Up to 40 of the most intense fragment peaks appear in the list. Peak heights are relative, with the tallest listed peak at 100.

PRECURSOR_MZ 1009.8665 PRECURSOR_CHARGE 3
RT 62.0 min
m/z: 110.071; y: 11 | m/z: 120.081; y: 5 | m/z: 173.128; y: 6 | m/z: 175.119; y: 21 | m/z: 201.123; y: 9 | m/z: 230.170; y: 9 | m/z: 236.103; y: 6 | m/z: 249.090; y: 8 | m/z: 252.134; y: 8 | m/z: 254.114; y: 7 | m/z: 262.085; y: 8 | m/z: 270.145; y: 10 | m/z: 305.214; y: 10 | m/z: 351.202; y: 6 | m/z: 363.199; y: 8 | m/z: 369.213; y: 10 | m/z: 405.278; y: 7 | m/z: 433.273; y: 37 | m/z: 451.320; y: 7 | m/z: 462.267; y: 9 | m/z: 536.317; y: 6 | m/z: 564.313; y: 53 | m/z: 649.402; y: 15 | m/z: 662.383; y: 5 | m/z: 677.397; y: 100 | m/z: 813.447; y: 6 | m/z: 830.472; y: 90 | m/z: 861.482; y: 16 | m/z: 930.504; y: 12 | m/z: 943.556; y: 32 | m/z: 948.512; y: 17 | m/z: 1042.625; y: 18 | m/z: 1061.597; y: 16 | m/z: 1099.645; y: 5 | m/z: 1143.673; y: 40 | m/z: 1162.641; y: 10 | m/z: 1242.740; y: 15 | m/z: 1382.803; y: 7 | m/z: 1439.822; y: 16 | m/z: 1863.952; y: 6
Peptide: [+304.2071]-QMLPSSITM[+15.9949]SQGGM[+15.9949]VTVIPATVVTSR
Est. probability: 0.99
Molecular formula: C122[13C]7H224N32[15N]2O42S3; Calculated monoisotopic mass: 3026.5775 Da; Precursor error: +0.1 ppm; Explained intensity: 91%; Bonds covered: 16 of 25; Protein: TOX high mobility group box family member 4 (TOX4, O94842); Location: 373-398; Protein's organism: Homo sapiens; Measured neutral mass: 3026.578 Da; Residues the ladder does not order: P4-S5, M9-M14, P19-A20, T21-V22, T24-S25
Fragment assignments: internal SI-CO (173.128), y1 (175.119), internal SI (201.123), internal TM[+15.9949] (249.090), internal PAT-H2O (252.134), internal GGM[+15.9949] (262.085), internal PAT (270.145), tag ion (305.214), y3 (363.199), internal PATV (369.213), a1 (405.278), b1 (433.273), y4 (462.267), a2 (536.317), b2 (564.313), a3 (649.402), y6 (662.383), b3 (677.397), y8-NH3 (813.447), y8 (830.472), b5 (861.482), b6-H2O (930.504), y9 (943.556), b6 (948.512), y10 (1042.625), b7 (1061.597), y11 (1143.673), b8 (1162.641), y12 (1242.740), y14-CH4SO (1382.803), y15-CH4SO (1439.822)

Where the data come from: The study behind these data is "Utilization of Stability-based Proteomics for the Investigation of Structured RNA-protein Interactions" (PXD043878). Origin (species): Homo sapiens. Sample details: strain: LNCaP; material: nuclear lysate. Proteolysis: trypsin. Data were collected with HCD fragmentation on Orbitrap Exploris 480.